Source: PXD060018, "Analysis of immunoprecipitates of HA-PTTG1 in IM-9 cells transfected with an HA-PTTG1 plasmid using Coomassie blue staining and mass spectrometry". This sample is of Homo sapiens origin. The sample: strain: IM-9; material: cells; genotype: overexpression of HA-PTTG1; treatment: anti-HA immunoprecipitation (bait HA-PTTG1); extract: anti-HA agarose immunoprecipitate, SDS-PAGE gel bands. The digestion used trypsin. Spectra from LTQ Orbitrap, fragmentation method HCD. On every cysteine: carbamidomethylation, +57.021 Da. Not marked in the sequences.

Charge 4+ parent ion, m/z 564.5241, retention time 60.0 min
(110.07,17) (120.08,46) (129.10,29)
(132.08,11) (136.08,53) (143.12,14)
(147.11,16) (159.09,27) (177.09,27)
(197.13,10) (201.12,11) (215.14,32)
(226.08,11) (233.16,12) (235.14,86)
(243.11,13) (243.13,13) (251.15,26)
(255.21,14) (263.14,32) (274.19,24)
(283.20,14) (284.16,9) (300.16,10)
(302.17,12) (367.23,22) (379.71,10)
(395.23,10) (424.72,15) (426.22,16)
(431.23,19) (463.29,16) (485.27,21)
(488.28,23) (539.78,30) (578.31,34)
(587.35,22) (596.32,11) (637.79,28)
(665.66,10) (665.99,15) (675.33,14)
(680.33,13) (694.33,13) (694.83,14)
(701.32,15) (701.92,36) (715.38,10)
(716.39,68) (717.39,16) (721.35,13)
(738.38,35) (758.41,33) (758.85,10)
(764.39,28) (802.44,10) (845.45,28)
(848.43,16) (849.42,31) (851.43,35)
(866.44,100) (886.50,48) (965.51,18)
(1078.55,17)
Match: NQQDDGKMFIGGLSWDTSKK
Posterior probability: 90%
Mods: none; Elemental formula: C97H151N27O33S; Theoretical neutral mass: 2254.0688 Da; Mass error: -0.7 ppm; Backbone bonds with an ion: 8 of 19; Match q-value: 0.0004; Source protein: Heterogeneous nuclear ribonucleoprotein D-like (HNRNPDL, O14979); Location: 143-162; Measured neutral mass: 2254.067 Da
Peak labels:
- 120.08: immonium F
- 851.43: y(7)
- 578.31: y(5)
- 539.78: y(10)++
- 129.10: y(1)-H2O
- 764.39: y(6)
- 159.09: immonium W
- 1078.55: y(10)
- 147.11: y(1)
- 426.22: y(7)++
- 463.29: y(4)
- 243.11: b(2)
- 226.08: b(2)-NH3
- 596.32: y(11)++